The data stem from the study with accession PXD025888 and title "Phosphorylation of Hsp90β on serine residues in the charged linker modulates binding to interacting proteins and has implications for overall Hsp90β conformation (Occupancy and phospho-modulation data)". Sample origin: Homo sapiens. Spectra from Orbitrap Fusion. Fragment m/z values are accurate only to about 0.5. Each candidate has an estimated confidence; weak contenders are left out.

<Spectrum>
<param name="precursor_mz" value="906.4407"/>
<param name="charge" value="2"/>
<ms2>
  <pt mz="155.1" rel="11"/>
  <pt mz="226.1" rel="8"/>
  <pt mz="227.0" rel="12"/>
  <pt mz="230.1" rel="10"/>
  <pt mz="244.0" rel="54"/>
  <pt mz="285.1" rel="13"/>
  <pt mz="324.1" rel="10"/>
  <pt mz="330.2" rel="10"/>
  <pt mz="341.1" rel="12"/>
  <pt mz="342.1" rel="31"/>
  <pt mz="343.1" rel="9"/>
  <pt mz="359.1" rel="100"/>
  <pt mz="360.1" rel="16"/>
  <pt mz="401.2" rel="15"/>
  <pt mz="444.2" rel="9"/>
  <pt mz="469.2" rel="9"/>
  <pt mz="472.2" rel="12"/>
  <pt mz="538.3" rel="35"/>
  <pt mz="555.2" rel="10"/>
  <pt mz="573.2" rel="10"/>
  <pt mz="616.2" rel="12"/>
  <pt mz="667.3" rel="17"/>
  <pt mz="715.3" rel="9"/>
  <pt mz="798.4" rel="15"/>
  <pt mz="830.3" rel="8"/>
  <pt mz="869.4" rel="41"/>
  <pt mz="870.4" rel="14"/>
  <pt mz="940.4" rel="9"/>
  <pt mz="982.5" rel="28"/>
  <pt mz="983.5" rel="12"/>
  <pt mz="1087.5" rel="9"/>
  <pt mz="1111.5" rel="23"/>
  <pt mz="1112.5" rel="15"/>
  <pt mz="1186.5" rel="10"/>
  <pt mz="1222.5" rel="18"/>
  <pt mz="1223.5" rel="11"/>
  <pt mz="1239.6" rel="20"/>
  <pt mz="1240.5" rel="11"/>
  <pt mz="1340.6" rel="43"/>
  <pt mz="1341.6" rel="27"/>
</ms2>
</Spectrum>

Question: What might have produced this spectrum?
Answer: DQDLTQEIAMEHFVK[+8.0142], 99%

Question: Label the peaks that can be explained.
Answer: 155.1 -> y(1), 226.1 -> b(2)-H2O, 227.0 -> b(2)-NH3, 244.0 -> b(2), 341.1 -> b(3)-H2O, 342.1 -> b(3)-NH3, 359.1 -> b(3), 360.1 -> b(3) M+1, 401.2 -> y(3), 444.2 -> a(4), 472.2 -> b(4), 538.3 -> y(4), 555.2 -> b(5)-H2O, 573.2 -> b(5), 667.3 -> y(5), 798.4 -> y(6), 830.3 -> b(7), 869.4 -> y(7), 870.4 -> y(7) M+1, 982.5 -> y(8), 983.5 -> y(8) M+1, 1111.5 -> y(9), 1112.5 -> y(9) M+1, 1222.5 -> y(10)-NH3, 1223.5 -> y(10)-NH3 M+1, 1239.6 -> y(10), 1240.5 -> y(10) M+1, 1340.6 -> y(11), 1341.6 -> y(11) M+1

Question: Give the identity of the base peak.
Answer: m/z 359.1 corresponds to b(3), i.e. the first 3 residues (DQD), charge 1+.

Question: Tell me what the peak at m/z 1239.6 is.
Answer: At m/z 1239.6 the ion is y(10), which denotes the last 10 residues (QEIAMEHFVK), charge 1+.